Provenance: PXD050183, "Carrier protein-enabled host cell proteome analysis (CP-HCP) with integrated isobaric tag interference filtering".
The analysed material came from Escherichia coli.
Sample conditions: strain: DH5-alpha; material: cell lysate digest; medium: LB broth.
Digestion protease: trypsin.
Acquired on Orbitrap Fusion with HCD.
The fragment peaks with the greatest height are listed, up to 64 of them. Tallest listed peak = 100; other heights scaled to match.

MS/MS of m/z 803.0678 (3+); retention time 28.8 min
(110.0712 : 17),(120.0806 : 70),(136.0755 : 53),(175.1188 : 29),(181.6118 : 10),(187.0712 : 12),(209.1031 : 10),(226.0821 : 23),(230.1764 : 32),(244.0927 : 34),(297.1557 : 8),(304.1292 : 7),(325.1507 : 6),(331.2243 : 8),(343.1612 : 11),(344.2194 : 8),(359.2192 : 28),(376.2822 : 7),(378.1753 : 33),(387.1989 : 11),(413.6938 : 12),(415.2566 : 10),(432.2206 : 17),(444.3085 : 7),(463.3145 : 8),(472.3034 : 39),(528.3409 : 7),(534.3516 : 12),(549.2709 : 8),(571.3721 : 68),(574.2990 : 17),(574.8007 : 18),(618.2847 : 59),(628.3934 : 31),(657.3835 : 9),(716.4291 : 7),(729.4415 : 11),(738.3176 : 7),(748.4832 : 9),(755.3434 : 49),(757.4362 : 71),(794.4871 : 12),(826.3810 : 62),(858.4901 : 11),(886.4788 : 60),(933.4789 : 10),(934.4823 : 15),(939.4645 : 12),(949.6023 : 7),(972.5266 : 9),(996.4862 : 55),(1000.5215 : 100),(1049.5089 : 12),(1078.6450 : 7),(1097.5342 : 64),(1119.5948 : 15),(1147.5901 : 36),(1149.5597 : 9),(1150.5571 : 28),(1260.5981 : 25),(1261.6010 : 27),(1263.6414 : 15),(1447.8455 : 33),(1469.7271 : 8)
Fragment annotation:
175.1188	y1 +R
432.2206	y3 +QE
618.2847	y5 +GE
755.3434	y6 +H
378.1753	y6++
826.3810	y7 +A
413.6938	y7++
939.4645	y8 +I
996.4862	y9 +G
1097.5342	y10 +T
549.2709	y10++
1260.5981	y11 +Y
628.3934	b4
757.4362	b5 +E
886.4788	b6 +E
1000.5215	b7 +N
1147.5901	b8 +F
738.3176	y6-NH3
972.5266	a7
1119.5948	a8
187.0712	internal GE
209.1031	internal AH
226.0821	internal EN-H2O
244.0927	internal EN
110.0712	immonium H
120.0806	immonium F
136.0755	immonium Y
1261.6010	y11 isotope
Best candidate: (+229.16)-ELVGEENFYTGIAHGEQER 99%
Modifications: a TMT 6/10/11-plex tag on the N-terminus
Chemical formula: C102[13C]4H160N27[15N]O36
Calculated monoisotopic mass: 2406.1655 Da
Explained intensity: 66%
Backbone bonds with an ion: 13 of 18
Species: Escherichia coli
Observed mass: 2406.182 Da